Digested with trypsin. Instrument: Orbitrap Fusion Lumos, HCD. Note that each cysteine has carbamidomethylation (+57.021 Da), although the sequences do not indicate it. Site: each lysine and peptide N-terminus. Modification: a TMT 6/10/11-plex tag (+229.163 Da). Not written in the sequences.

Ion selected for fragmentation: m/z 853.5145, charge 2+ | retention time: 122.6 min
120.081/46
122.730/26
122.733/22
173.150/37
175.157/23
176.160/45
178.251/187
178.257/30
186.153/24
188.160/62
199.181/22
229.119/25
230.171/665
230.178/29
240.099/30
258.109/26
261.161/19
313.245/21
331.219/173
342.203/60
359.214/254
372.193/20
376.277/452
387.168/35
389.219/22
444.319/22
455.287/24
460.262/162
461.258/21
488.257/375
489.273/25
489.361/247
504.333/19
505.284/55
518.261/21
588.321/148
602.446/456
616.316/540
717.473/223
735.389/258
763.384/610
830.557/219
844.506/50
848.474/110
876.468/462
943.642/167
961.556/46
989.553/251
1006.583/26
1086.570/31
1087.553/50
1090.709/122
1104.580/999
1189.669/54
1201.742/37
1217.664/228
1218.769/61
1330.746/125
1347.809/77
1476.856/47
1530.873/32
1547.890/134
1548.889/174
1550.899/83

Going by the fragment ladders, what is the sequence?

Precursor m/z 853.5145 at 2+ works out to 1705.014 Da neutral mass.

In the y series, reading runs from the C-terminus and begins at water plus a proton (19.018):
y1 376.277: +357.259 = K(+229.16)
y2 489.361: +113.084 = L/I
y3 602.446: +113.085 = L/I
y4 717.473: +115.027 = D
y5 830.557: +113.084 = L/I
y6 943.642: +113.085 = L/I
y7 1090.709: +147.067 = F
y8 1218.769: +128.060 = Q
y9 1347.809: +129.040 = E
Final y -> MH+: 358.21 = E with the terminal +229.16

b-ion ladder, read starting at the N-terminus, from a single proton (1.007):
b1 359.214: +358.207 = E with the terminal +229.16
b2 488.257: +129.043 = E
b3 616.316: +128.059 = Q
b4 763.384: +147.068 = F
b5 876.468: +113.084 = L/I
b6 989.553: +113.085 = L/I
b7 1104.580: +115.027 = D
b8 1217.664: +113.084 = L/I
b9 1330.746: +113.082 = L/I
The last b ion falls 357.27 short of MH+ minus water, which corresponds to K(+229.16)

Record: peptide EEQFLLDLLK, matched; mass 1705.007 Da, calculated. These steps cannot tell L from I.

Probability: 99%
Ions assigned:
- y1, 376.277
- y2, 489.361
- y3, 602.446
- y4, 717.473
- y5, 830.557
- y6, 943.642
- y7, 1090.709
- y8, 1218.769
- y9, 1347.809
- b1, 359.214
- b2, 488.257
- b3, 616.316
- b4, 763.384
- b5, 876.468
- b6, 989.553
- b7, 1104.580
- b8, 1217.664
- b9, 1330.746
- y8-NH3, 1201.742
- b7-H2O, 1086.570
- b7-NH3, 1087.553
- a1, 331.219
- a2, 460.262
- a3, 588.321
- a4, 735.389
- a5, 848.474
- a6, 961.556
- a8, 1189.669
- precursor-H2O(2+), 844.506
- int(LD), 229.119
- int(EQ-H2O), 240.099
- int(EQ), 258.109
- int(FL), 261.161
- int(LLD), 342.203
- int(QFL), 389.219
- int(LLDL), 455.287
- int(FLLD), 489.273
- int(EQFL), 518.261
- F immonium, 120.081
- cleaved tag, 230.171